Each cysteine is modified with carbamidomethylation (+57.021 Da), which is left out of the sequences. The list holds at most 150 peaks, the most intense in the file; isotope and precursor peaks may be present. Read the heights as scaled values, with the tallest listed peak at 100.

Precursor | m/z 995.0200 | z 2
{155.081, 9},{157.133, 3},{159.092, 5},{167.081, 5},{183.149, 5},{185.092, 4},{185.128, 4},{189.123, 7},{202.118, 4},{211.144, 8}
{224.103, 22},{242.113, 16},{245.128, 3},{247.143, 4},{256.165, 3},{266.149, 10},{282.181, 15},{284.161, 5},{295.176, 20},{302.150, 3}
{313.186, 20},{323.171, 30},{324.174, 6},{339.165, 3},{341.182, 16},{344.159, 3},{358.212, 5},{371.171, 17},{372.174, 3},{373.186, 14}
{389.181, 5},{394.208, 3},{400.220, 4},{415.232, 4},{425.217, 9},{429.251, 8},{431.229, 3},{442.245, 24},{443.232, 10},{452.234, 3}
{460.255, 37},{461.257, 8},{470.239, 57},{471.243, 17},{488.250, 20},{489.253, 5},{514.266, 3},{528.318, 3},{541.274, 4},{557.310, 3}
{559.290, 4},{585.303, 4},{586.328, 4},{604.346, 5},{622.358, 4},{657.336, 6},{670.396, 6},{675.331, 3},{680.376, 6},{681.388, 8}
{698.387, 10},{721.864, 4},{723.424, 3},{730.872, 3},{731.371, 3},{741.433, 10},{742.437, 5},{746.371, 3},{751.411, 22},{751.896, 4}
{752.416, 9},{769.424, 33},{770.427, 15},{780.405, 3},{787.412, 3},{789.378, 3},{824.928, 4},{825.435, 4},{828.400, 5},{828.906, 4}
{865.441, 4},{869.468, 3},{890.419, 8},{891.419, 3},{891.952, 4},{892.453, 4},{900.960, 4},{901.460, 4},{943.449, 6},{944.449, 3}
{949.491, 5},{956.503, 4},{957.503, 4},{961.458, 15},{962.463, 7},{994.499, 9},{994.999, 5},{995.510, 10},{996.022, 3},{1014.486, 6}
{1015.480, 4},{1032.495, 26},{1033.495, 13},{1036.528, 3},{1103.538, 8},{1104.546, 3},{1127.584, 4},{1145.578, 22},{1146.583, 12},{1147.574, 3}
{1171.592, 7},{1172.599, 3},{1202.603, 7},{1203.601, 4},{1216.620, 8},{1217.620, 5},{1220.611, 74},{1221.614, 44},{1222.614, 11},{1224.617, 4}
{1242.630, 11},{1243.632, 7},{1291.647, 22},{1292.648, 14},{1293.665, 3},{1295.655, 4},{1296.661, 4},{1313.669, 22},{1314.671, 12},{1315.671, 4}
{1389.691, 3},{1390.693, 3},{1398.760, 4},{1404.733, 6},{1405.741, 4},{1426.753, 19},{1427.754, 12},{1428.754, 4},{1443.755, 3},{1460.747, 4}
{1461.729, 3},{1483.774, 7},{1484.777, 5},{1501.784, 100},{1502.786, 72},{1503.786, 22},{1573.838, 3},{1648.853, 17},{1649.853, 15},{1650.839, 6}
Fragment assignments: y2 = 189.123 | y11 = 949.491 | y12 = 1036.528 | y14 = 1220.611 | y15 = 1291.647 | y16 = 1404.733 | y17 = 1501.784 | y18 = 1648.853 | y18^2+ = 824.928 | b2 = 155.081 | b3 = 242.113 | b4 = 341.182 | b5 = 488.250 | b6 = 585.303 | b7 = 698.387 | b8 = 769.424 | b15 = 1443.755 | b19^2+ = 865.441 | b20^2+ = 900.960 | y4-18 = 313.186 | y14-18 = 1202.603 | y17-18 = 1483.774 | b3-18 = 224.103 | b4-18 = 323.171 | b5-18 = 470.239 | b7-18 = 680.376 | b20-18^2+ = 891.952 | a5 = 460.255 | a6 = 557.310 | a7 = 670.396 | a8 = 741.433 | int. LA-28 = 157.133 | int. PS-18 = 167.081 | int. PL-28 = 183.149 | int. PS = 185.092 | int. LA = 185.128 | int. PL = 211.144 | int. FP = 245.128 | int. VF = 247.143 | int. AAL = 256.165 | int. PSV-18 = 266.149 | int. PLA = 282.181 | int. PSV = 284.161 | int. FPL = 358.212 | int. PSSK = 400.220 | int. FPLA = 429.251 | int. PSVF = 431.229 | b4-18 M+1 = 324.174 | a5 M+1 = 461.257 | b5-18 M+1 = 471.243 | b5 M+1 = 489.253 | a8 M+1 = 742.437 | b8 M+1 = 770.427 | y18^2+ M+1 = 825.435 | b20-18^2+ M+1 = 892.453 | b20^2+ M+1 = 901.460 | y14-18 M+1 = 1203.601 | y14 M+1 = 1221.614 | y14 M+2 = 1222.614 | y15 M+1 = 1292.648 | y16 M+1 = 1405.741 | y17-18 M+1 = 1484.777 | y17 M+1 = 1502.786 | y17 M+2 = 1503.786 | y18 M+1 = 1649.853
Top candidate: GPSVFPLAPSSKSTSGGTAALG
Probability correct: 0.99
Molecular formula: C87H141N23O30; Calculated monoisotopic mass: 1988.0215 Da; Mass error: +2.0 ppm; Bond coverage: 12 of 21; Residues the ladder does not order: G1-P2, P9-S10, K12-S15, G16-A19, L21-G22

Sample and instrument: Sample organism: Homo sapiens. Experimental condition: material: serum antibodies; extract: desmoglein affinity column unbound fraction; method: LC-MS/MS, Q Exactive Plus. Fragmentation was carried out by HCD.